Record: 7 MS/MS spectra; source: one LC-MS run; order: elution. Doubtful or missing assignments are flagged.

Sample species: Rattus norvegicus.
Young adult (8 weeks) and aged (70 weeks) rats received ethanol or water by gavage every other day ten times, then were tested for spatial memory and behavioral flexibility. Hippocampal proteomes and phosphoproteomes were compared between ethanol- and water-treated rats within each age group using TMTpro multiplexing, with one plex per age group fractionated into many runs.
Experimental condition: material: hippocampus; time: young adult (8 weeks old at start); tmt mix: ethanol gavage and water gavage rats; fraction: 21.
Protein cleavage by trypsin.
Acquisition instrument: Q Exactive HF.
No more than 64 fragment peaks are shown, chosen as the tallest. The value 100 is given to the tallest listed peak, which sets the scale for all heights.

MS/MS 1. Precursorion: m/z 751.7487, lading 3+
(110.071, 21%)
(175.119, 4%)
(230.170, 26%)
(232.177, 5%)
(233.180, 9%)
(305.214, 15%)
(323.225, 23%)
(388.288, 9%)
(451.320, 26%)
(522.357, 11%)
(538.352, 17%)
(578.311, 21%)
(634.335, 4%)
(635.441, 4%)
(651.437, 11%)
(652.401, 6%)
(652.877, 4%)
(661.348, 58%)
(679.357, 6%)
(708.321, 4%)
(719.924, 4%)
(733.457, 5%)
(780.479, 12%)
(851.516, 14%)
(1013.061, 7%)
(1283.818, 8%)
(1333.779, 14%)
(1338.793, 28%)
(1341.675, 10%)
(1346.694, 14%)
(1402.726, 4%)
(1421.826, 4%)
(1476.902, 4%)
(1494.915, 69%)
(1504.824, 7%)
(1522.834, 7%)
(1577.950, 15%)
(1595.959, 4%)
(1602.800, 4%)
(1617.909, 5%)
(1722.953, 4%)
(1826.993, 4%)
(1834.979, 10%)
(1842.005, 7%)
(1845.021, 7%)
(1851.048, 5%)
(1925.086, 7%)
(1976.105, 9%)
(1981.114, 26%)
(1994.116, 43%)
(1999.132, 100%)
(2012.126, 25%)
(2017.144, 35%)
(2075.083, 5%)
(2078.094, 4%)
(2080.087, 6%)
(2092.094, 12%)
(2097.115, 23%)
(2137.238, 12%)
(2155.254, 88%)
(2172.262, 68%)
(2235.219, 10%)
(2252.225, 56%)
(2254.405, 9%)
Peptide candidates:
- [TMTpro]-GTDT[Phospho]PNK[TMTpro]AEISK[TMTpro] (95%)
Modifications: a TMTpro tag on the N-terminus, phosphorylation on T4, a TMTpro tag on K7 and a TMTpro tag on K12; From protein: C-Jun-amino-terminal kinase-interacting protein 4 (Spag9, A0A0G2K6E8); Location: 304-315; Protein's organism: Rattus norvegicus
What each peak is:
(110.071, 21%) [n/a]
(175.119, 4%) [n/a]
(230.170, 26%) [n/a]
(232.177, 5%) [n/a]
(233.180, 9%) [n/a]
(305.214, 15%) [whole tag]
(323.225, 23%) [n/a]
(388.288, 9%) [n/a]
(451.320, 26%) [y1]
(522.357, 11%) [n/a]
(538.352, 17%) [y2]
(578.311, 21%) [b3]
(634.335, 4%) [n/a]
(635.441, 4%) [n/a]
(651.437, 11%) [y3]
(652.401, 6%) [n/a]
(652.877, 4%) [b7-H3PO4(2+)]
(661.348, 58%) [b4-H3PO4]
(679.357, 6%) [n/a]
(708.321, 4%) [n/a]
(719.924, 4%) [n/a]
(733.457, 5%) [n/a]
(780.479, 12%) [y4]
(851.516, 14%) [y5]
(1013.061, 7%) [n/a]
(1283.818, 8%) [y6]
(1333.779, 14%) [n/a]
(1338.793, 28%) [n/a]
(1341.675, 10%) [n/a]
(1346.694, 14%) [n/a]
(1402.726, 4%) [b7]
(1421.826, 4%) [n/a]
(1476.902, 4%) [y8-H2O]
(1494.915, 69%) [y8]
(1504.824, 7%) [b9-H3PO4]
(1522.834, 7%) [n/a]
(1577.950, 15%) [y9-H3PO4]
(1595.959, 4%) [n/a]
(1602.800, 4%) [b9]
(1617.909, 5%) [b10-H3PO4]
(1722.953, 4%) [n/a]
(1826.993, 4%) [n/a]
(1834.979, 10%) [n/a]
(1842.005, 7%) [n/a]
(1845.021, 7%) [n/a]
(1851.048, 5%) [n/a]
(1925.086, 7%) [n/a]
(1976.105, 9%) [n/a]
(1981.114, 26%) [n/a]
(1994.116, 43%) [n/a]
(1999.132, 100%) [n/a]
(2012.126, 25%) [n/a]
(2017.144, 35%) [n/a]
(2075.083, 5%) [n/a]
(2078.094, 4%) [n/a]
(2080.087, 6%) [n/a]
(2092.094, 12%) [n/a]
(2097.115, 23%) [n/a]
(2137.238, 12%) [n/a]
(2155.254, 88%) [n/a]
(2172.262, 68%) [n/a]
(2235.219, 10%) [n/a]
(2252.225, 56%) [n/a]
(2254.405, 9%) [n/a]

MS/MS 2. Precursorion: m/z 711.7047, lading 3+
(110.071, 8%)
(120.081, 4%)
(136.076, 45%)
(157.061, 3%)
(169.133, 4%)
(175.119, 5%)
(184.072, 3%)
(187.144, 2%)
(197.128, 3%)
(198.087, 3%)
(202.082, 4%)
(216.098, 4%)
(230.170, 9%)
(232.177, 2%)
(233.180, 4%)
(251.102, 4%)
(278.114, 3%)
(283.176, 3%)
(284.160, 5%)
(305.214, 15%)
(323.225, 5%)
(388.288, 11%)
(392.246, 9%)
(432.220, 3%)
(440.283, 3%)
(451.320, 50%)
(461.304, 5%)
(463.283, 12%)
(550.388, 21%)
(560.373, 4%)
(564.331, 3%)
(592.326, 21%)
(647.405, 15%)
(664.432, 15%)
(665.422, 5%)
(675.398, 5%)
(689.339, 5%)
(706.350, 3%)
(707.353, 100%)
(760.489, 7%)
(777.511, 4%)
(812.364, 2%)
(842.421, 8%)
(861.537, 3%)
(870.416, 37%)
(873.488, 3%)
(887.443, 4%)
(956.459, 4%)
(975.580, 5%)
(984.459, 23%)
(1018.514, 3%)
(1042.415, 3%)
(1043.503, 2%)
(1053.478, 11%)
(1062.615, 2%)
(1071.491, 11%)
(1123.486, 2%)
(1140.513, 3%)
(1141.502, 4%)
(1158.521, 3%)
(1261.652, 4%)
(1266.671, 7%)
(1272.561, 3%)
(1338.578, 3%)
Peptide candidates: no confident match

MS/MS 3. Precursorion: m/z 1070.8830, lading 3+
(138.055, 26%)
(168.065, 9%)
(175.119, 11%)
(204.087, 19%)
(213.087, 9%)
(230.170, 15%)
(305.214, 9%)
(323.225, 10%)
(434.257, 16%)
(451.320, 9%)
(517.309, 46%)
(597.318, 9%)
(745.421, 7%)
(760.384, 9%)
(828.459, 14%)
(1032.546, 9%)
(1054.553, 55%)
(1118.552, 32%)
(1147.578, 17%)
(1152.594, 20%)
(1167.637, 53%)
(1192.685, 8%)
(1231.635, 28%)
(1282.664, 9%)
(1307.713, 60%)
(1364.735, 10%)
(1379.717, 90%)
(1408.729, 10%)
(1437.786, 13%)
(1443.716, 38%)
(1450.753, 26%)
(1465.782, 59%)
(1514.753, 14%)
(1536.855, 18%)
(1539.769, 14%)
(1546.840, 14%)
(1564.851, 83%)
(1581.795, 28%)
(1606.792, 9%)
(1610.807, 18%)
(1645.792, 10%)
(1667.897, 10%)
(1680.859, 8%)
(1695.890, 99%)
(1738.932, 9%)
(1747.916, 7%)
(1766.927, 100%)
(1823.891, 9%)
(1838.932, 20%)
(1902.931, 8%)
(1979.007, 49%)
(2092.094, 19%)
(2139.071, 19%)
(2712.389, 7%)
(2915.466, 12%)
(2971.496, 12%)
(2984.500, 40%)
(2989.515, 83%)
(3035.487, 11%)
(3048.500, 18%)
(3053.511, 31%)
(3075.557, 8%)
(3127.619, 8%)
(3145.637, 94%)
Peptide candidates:
- [TMTpro]-EYYK[TMTpro]N[Deamidated]GTVMAPDLPEM[Oxidation]LDLAGTR via the M+1 peak (90%)
Modifications: a TMTpro tag on the N-terminus, a TMTpro tag on K4, deamidation on N5 and oxidation on M16; From protein: Microtubule-associated protein 2 (Map2, P15146); Location: 798-820; Protein's organism: Rattus norvegicus
What each peak is:
(138.055, 26%) [n/a]
(168.065, 9%) [n/a]
(175.119, 11%) [y1]
(204.087, 19%) [n/a]
(213.087, 9%) [internal-PD]
(230.170, 15%) [n/a]
(305.214, 9%) [whole tag]
(323.225, 10%) [n/a]
(434.257, 16%) [b1]
(451.320, 9%) [n/a]
(517.309, 46%) [y5]
(597.318, 9%) [b2]
(745.421, 7%) [y7]
(760.384, 9%) [b3]
(828.459, 14%) [y8-CH4SO]
(1032.546, 9%) [n/a]
(1054.553, 55%) [y10-CH4SO]
(1118.552, 32%) [y10]
(1147.578, 17%) [n/a]
(1152.594, 20%) [n/a]
(1167.637, 53%) [y11-CH4SO]
(1192.685, 8%) [b4]
(1231.635, 28%) [y11]
(1282.664, 9%) [y12-CH4SO]
(1307.713, 60%) [b5]
(1364.735, 10%) [b6]
(1379.717, 90%) [y13-CH4SO]
(1408.729, 10%) [n/a]
(1437.786, 13%) [a7]
(1443.716, 38%) [y13]
(1450.753, 26%) [y14-CH4SO]
(1465.782, 59%) [b7]
(1514.753, 14%) [y14]
(1536.855, 18%) [a8]
(1539.769, 14%) [n/a]
(1546.840, 14%) [b8-H2O]
(1564.851, 83%) [b8]
(1581.795, 28%) [y15-CH4SO]
(1606.792, 9%) [n/a]
(1610.807, 18%) [n/a]
(1645.792, 10%) [y15]
(1667.897, 10%) [a9]
(1680.859, 8%) [y16-CH4SO]
(1695.890, 99%) [b9]
(1738.932, 9%) [a10]
(1747.916, 7%) [n/a]
(1766.927, 100%) [b10]
(1823.891, 9%) [n/a]
(1838.932, 20%) [y18-CH4SO]
(1902.931, 8%) [y18]
(1979.007, 49%) [b12]
(2092.094, 19%) [b13]
(2139.071, 19%) [n/a]
(2712.389, 7%) [y22-CH4SO]
(2915.466, 12%) [n/a]
(2971.496, 12%) [n/a]
(2984.500, 40%) [n/a]
(2989.515, 83%) [n/a]
(3035.487, 11%) [n/a]
(3048.500, 18%) [n/a]
(3053.511, 31%) [n/a]
(3075.557, 8%) [n/a]
(3127.619, 8%) [n/a]
(3145.637, 94%) [n/a]

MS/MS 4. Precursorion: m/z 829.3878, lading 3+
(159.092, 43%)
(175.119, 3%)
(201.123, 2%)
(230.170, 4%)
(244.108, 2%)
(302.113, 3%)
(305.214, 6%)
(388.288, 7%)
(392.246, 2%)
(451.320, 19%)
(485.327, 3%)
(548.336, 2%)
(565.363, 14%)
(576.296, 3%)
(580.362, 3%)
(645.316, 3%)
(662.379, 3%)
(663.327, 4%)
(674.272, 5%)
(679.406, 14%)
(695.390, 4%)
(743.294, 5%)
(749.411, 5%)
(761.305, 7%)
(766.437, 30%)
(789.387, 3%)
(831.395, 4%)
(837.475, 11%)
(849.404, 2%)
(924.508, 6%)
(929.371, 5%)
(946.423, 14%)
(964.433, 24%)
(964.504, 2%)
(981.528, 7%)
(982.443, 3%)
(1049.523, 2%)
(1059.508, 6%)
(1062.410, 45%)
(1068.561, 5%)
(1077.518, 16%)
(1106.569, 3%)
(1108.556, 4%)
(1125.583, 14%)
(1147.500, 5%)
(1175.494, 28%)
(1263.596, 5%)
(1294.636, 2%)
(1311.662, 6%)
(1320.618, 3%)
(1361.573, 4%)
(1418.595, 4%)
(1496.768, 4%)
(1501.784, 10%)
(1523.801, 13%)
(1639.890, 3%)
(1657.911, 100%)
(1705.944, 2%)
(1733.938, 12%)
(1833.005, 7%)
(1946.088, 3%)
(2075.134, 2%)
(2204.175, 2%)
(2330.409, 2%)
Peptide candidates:
- [TMTpro]-SS[Phospho]DSWDIWGSGSASNNK[TMTpro] (95%)
Modifications: a TMTpro tag on the N-terminus, phosphorylation on S2 and a TMTpro tag on K17; From protein: ADP-ribosylation factor GTPase-activating protein 1 (Arfgap1, Q62848); Location: 359-375; Protein's organism: Rattus norvegicus
What each peak is:
(159.092, 43%) [W immonium]
(175.119, 3%) [n/a]
(201.123, 2%) [n/a]
(230.170, 4%) [n/a]
(244.108, 2%) [internal-WG]
(302.113, 3%) [internal-WD]
(305.214, 6%) [whole tag]
(388.288, 7%) [n/a]
(392.246, 2%) [b1]
(451.320, 19%) [y1]
(485.327, 3%) [n/a]
(548.336, 2%) [y2-NH3]
(565.363, 14%) [y2]
(576.296, 3%) [b3-H3PO4]
(580.362, 3%) [n/a]
(645.316, 3%) [n/a]
(662.379, 3%) [y3-NH3]
(663.327, 4%) [b4-H3PO4]
(674.272, 5%) [b3]
(679.406, 14%) [y3]
(695.390, 4%) [n/a]
(743.294, 5%) [b4-H2O]
(749.411, 5%) [y4-NH3]
(761.305, 7%) [b4]
(766.437, 30%) [y4]
(789.387, 3%) [n/a]
(831.395, 4%) [n/a]
(837.475, 11%) [y5]
(849.404, 2%) [b5-H3PO4]
(924.508, 6%) [y6]
(929.371, 5%) [b5-H2O]
(946.423, 14%) [n/a]
(964.433, 24%) [b6-H3PO4]
(964.504, 2%) [y7-NH3]
(981.528, 7%) [y7]
(982.443, 3%) [n/a]
(1049.523, 2%) [n/a]
(1059.508, 6%) [n/a]
(1062.410, 45%) [b6]
(1068.561, 5%) [y8]
(1077.518, 16%) [b7-H3PO4]
(1106.569, 3%) [n/a]
(1108.556, 4%) [y9-NH3]
(1125.583, 14%) [y9]
(1147.500, 5%) [a7]
(1175.494, 28%) [b7]
(1263.596, 5%) [b8-H3PO4]
(1294.636, 2%) [y10-NH3]
(1311.662, 6%) [y10]
(1320.618, 3%) [b9-H3PO4]
(1361.573, 4%) [b8]
(1418.595, 4%) [b9]
(1496.768, 4%) [n/a]
(1501.784, 10%) [n/a]
(1523.801, 13%) [n/a]
(1639.890, 3%) [n/a]
(1657.911, 100%) [n/a]
(1705.944, 2%) [n/a]
(1733.938, 12%) [n/a]
(1833.005, 7%) [n/a]
(1946.088, 3%) [n/a]
(2075.134, 2%) [n/a]
(2204.175, 2%) [n/a]
(2330.409, 2%) [n/a]

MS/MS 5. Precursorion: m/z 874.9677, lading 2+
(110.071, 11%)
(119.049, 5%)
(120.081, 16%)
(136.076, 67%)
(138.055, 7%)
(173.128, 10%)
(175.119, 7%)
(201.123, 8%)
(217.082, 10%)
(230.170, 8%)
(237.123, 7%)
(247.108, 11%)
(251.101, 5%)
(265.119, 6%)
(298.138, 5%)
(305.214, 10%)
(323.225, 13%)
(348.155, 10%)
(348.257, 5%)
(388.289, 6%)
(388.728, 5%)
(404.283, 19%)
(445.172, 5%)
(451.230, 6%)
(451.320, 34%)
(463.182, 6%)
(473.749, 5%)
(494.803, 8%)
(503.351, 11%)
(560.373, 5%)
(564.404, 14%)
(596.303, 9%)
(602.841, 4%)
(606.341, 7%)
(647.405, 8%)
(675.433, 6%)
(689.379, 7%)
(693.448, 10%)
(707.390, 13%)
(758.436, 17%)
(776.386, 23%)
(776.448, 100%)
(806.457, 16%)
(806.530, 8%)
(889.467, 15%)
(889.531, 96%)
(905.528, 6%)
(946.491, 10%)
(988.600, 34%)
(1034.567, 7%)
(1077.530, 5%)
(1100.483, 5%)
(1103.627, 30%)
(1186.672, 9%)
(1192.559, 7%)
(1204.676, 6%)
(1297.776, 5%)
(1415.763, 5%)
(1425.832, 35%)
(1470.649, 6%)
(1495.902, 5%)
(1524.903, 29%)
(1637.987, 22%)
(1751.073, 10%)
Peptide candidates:
- [TMTpro]-VVGSELVDTYTVY (99%)
Modifications: a TMTpro tag on the N-terminus; From protein: Nischarin (Nisch, Q4G017); Location: 22-34; Protein's organism: Rattus norvegicus
What each peak is:
(110.071, 11%) [n/a]
(119.049, 5%) [n/a]
(120.081, 16%) [n/a]
(136.076, 67%) [Y immonium]
(138.055, 7%) [n/a]
(173.128, 10%) [internal-TV-CO]
(175.119, 7%) [n/a]
(201.123, 8%) [internal-TV]
(217.082, 10%) [internal-SE]
(230.170, 8%) [n/a]
(237.123, 7%) [internal-TY-CO]
(247.108, 11%) [internal-TY-H2O]
(251.101, 5%) [n/a]
(265.119, 6%) [internal-TY]
(298.138, 5%) [n/a]
(305.214, 10%) [whole tag]
(323.225, 13%) [n/a]
(348.155, 10%) [n/a]
(348.257, 5%) [n/a]
(388.289, 6%) [n/a]
(388.728, 5%) [n/a]
(404.283, 19%) [b1]
(445.172, 5%) [n/a]
(451.230, 6%) [n/a]
(451.320, 34%) [n/a]
(463.182, 6%) [n/a]
(473.749, 5%) [n/a]
(494.803, 8%) [n/a]
(503.351, 11%) [b2]
(560.373, 5%) [b3]
(564.404, 14%) [n/a]
(596.303, 9%) [n/a]
(602.841, 4%) [n/a]
(606.341, 7%) [n/a]
(647.405, 8%) [b4]
(675.433, 6%) [n/a]
(689.379, 7%) [n/a]
(693.448, 10%) [n/a]
(707.390, 13%) [n/a]
(758.436, 17%) [b5-H2O]
(776.386, 23%) [n/a]
(776.448, 100%) [b5]
(806.457, 16%) [n/a]
(806.530, 8%) [n/a]
(889.467, 15%) [n/a]
(889.531, 96%) [b6]
(905.528, 6%) [n/a]
(946.491, 10%) [n/a]
(988.600, 34%) [b7]
(1034.567, 7%) [n/a]
(1077.530, 5%) [n/a]
(1100.483, 5%) [n/a]
(1103.627, 30%) [b8]
(1186.672, 9%) [b9-H2O]
(1192.559, 7%) [n/a]
(1204.676, 6%) [b9]
(1297.776, 5%) [n/a]
(1415.763, 5%) [n/a]
(1425.832, 35%) [n/a]
(1470.649, 6%) [n/a]
(1495.902, 5%) [n/a]
(1524.903, 29%) [n/a]
(1637.987, 22%) [n/a]
(1751.073, 10%) [n/a]

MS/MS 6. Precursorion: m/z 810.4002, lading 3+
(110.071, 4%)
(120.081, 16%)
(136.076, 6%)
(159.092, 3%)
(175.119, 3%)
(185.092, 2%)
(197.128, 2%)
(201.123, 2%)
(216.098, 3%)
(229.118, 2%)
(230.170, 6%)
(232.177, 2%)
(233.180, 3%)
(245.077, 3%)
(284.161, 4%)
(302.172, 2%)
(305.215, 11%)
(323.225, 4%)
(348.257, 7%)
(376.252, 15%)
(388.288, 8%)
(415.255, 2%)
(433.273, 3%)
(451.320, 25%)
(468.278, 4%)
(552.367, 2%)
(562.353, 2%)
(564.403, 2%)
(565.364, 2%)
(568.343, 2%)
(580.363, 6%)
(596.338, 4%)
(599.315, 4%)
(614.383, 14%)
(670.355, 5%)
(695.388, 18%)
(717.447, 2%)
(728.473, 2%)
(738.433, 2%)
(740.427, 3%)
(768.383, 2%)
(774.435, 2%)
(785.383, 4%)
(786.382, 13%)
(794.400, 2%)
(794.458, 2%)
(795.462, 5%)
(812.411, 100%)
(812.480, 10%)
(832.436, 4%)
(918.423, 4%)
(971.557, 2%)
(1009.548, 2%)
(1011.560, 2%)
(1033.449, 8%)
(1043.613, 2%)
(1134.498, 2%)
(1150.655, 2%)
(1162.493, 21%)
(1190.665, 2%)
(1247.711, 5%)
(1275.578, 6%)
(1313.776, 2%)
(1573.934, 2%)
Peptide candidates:
- [TMTpro]-YMADMN[Deamidated]ELFSQVDEK[TMTpro] (90%)
Modifications: a TMTpro tag on the N-terminus, deamidation on N6 and a TMTpro tag on K15; From protein: E3 ubiquitin-protein ligase CHIP (Stub1, A6HD62); Location: 208-222; Protein's organism: Rattus norvegicus
What each peak is:
(110.071, 4%) [n/a]
(120.081, 16%) [F immonium]
(136.076, 6%) [Y immonium]
(159.092, 3%) [n/a]
(175.119, 3%) [n/a]
(185.092, 2%) [n/a]
(197.128, 2%) [n/a]
(201.123, 2%) [n/a]
(216.098, 3%) [n/a]
(229.118, 2%) [n/a]
(230.170, 6%) [n/a]
(232.177, 2%) [n/a]
(233.180, 3%) [n/a]
(245.077, 3%) [n/a]
(284.161, 4%) [n/a]
(302.172, 2%) [n/a]
(305.215, 11%) [whole tag]
(323.225, 4%) [n/a]
(348.257, 7%) [n/a]
(376.252, 15%) [n/a]
(388.288, 8%) [n/a]
(415.255, 2%) [n/a]
(433.273, 3%) [n/a]
(451.320, 25%) [y1]
(468.278, 4%) [b1]
(552.367, 2%) [n/a]
(562.353, 2%) [y2-H2O]
(564.403, 2%) [n/a]
(565.364, 2%) [n/a]
(568.343, 2%) [n/a]
(580.363, 6%) [y2]
(596.338, 4%) [n/a]
(599.315, 4%) [b2]
(614.383, 14%) [n/a]
(670.355, 5%) [b3]
(695.388, 18%) [y3]
(717.447, 2%) [n/a]
(728.473, 2%) [n/a]
(738.433, 2%) [n/a]
(740.427, 3%) [n/a]
(768.383, 2%) [n/a]
(774.435, 2%) [n/a]
(785.383, 4%) [b4]
(786.382, 13%) [n/a]
(794.400, 2%) [n/a]
(794.458, 2%) [y4]
(795.462, 5%) [n/a]
(812.411, 100%) [n/a]
(812.480, 10%) [n/a]
(832.436, 4%) [n/a]
(918.423, 4%) [n/a]
(971.557, 2%) [n/a]
(1009.548, 2%) [y6]
(1011.560, 2%) [n/a]
(1033.449, 8%) [n/a]
(1043.613, 2%) [n/a]
(1134.498, 2%) [n/a]
(1150.655, 2%) [n/a]
(1162.493, 21%) [n/a]
(1190.665, 2%) [n/a]
(1247.711, 5%) [n/a]
(1275.578, 6%) [n/a]
(1313.776, 2%) [n/a]
(1573.934, 2%) [n/a]

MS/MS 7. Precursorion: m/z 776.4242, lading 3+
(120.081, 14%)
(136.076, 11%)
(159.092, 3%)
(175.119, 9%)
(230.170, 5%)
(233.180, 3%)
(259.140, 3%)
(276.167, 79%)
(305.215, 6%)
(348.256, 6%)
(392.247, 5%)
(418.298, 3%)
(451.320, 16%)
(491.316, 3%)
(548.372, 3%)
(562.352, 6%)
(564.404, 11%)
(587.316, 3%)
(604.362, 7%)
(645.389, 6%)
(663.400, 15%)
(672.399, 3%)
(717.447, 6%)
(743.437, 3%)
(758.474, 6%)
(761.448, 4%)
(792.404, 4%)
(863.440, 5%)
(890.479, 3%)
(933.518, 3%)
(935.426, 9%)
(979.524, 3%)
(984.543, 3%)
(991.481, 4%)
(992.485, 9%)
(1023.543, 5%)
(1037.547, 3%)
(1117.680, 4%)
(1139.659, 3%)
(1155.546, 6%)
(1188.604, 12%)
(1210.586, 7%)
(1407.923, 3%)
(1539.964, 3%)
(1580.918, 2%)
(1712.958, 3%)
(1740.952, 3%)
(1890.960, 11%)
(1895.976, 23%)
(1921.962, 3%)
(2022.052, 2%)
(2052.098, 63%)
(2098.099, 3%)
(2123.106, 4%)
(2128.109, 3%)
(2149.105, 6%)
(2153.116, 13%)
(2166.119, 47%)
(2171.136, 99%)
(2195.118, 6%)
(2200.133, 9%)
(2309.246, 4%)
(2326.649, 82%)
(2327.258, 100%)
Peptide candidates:
- [TMTpro]-SVATLILDSLLQC[Carbamidomethyl]PVDTR and a sodium ion in place of a proton (+21.982 Da), position not fixed by the fragments (90%)
From protein: Actin related protein 10 (Actr10, A0A8I6A8R4); Location: 341-358; Protein's organism: Rattus norvegicus
What each peak is:
(120.081, 14%) [n/a]
(136.076, 11%) [n/a]
(159.092, 3%) [n/a]
(175.119, 9%) [y1]
(230.170, 5%) [n/a]
(233.180, 3%) [n/a]
(259.140, 3%) [y2-NH3]
(276.167, 79%) [y2]
(305.215, 6%) [whole tag]
(348.256, 6%) [n/a]
(392.247, 5%) [b1]
(418.298, 3%) [n/a]
(451.320, 16%) [n/a]
(491.316, 3%) [b2]
(548.372, 3%) [n/a]
(562.352, 6%) [b3]
(564.404, 11%) [n/a]
(587.316, 3%) [y5]
(604.362, 7%) [n/a]
(645.389, 6%) [b4-H2O]
(663.400, 15%) [b4]
(672.399, 3%) [n/a]
(717.447, 6%) [n/a]
(743.437, 3%) [n/a]
(758.474, 6%) [b5-H2O]
(761.448, 4%) [n/a]
(792.404, 4%) [n/a]
(863.440, 5%) [n/a]
(890.479, 3%) [n/a]
(933.518, 3%) [n/a]
(935.426, 9%) [n/a]
(979.524, 3%) [n/a]
(984.543, 3%) [n/a]
(991.481, 4%) [n/a]
(992.485, 9%) [n/a]
(1023.543, 5%) [n/a]
(1037.547, 3%) [n/a]
(1117.680, 4%) [n/a]
(1139.659, 3%) [b8]
(1155.546, 6%) [n/a]
(1188.604, 12%) [y10]
(1210.586, 7%) [n/a]
(1407.923, 3%) [n/a]
(1539.964, 3%) [n/a]
(1580.918, 2%) [b12]
(1712.958, 3%) [a13]
(1740.952, 3%) [b13]
(1890.960, 11%) [n/a]
(1895.976, 23%) [n/a]
(1921.962, 3%) [n/a]
(2022.052, 2%) [n/a]
(2052.098, 63%) [b16]
(2098.099, 3%) [n/a]
(2123.106, 4%) [n/a]
(2128.109, 3%) [n/a]
(2149.105, 6%) [n/a]
(2153.116, 13%) [n/a]
(2166.119, 47%) [n/a]
(2171.136, 99%) [n/a]
(2195.118, 6%) [n/a]
(2200.133, 9%) [n/a]
(2309.246, 4%) [n/a]
(2326.649, 82%) [n/a]
(2327.258, 100%) [precursor]